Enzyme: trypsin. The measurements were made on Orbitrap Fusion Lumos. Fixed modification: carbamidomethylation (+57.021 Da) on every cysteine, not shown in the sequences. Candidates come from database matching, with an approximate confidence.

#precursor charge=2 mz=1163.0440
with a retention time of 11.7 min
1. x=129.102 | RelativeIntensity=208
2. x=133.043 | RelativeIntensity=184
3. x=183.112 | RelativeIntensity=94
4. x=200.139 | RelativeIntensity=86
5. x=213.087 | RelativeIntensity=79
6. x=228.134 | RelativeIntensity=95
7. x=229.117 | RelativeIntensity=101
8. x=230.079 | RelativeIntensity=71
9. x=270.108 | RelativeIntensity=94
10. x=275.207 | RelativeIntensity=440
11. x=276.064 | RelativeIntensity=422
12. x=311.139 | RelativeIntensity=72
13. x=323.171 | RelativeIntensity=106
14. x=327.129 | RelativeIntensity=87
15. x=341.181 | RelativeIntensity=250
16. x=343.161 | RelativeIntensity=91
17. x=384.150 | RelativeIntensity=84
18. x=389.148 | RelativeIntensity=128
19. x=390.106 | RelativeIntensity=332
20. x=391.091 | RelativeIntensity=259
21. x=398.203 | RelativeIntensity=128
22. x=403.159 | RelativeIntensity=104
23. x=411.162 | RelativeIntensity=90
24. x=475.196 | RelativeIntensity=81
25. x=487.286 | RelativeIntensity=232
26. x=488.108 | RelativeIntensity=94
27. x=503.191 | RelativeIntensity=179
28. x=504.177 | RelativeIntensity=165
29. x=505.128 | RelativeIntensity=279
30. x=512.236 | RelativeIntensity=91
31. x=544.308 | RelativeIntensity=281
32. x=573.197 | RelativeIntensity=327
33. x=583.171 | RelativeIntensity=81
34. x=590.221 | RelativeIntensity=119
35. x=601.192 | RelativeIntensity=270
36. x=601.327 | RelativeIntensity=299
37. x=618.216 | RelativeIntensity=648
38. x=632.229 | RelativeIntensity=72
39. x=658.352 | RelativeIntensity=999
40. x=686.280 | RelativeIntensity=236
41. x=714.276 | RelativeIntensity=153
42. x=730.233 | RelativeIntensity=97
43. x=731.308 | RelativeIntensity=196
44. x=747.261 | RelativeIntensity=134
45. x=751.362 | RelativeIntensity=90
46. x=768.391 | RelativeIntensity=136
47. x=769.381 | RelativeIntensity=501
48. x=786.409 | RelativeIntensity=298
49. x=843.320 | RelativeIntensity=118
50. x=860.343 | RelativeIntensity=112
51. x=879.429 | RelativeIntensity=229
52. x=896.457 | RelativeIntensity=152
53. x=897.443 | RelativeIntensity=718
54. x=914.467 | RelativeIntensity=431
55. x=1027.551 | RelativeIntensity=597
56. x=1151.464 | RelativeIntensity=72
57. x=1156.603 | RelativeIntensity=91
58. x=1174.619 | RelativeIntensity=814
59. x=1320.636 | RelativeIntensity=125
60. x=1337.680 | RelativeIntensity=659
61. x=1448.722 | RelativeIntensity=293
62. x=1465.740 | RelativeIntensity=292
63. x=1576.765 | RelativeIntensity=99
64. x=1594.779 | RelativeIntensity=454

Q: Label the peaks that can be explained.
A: 275.207 y2; 487.286 y4; 544.308 y5; 601.327 y6; 658.352 y7; 786.409 y8; 914.467 y9; 1027.551 y10; 1174.619 y11; 1337.680 y12; 1465.740 y13; 1594.779 y14; 229.117 b2; 389.148 b3; 504.177 b4; 618.216 b5; 731.308 b6; 860.343 b7; 1151.464 b9; 129.102 y1-H2O; 768.391 y8-H2O; 769.381 y8-NH3; 896.457 y9-H2O; 897.443 y9-NH3; 1156.603 y11-H2O; 1448.722 y13-NH3; 1576.765 y14-H2O; 601.192 b5-NH3; 714.276 b6-NH3; 843.320 b7-NH3; 590.221 a5; 200.139 internal NL-CO; 213.087 internal PD; 228.134 internal NL; 230.079 internal DN; 270.108 internal GPD; 276.064 internal DC; 311.139 internal YF; 327.129 internal GGPD; 341.181 internal PDK; 343.161 internal DNL; 390.106 internal CDN; 391.091 internal DCD; 398.203 internal GPDK; 503.191 internal CDNL; 133.043 imm(C(cam))

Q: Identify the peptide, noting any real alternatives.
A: {"IDCDNLEQYFIQQGGGPDKK": 0.99}

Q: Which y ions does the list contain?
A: y2, y4, y5, y6, y7, y8, y9, y10, y11, y12, y13 and y14.

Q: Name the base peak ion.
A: The ion y7 gives the peak at m/z 658.352; it corresponds to the last 7 residues (GGGPDKK), charge 1+.

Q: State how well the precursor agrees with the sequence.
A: Calc. m/z 1163.0444, error -0.4 ppm.

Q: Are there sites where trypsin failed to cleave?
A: Yes, 1; the enzyme did not cut after K19.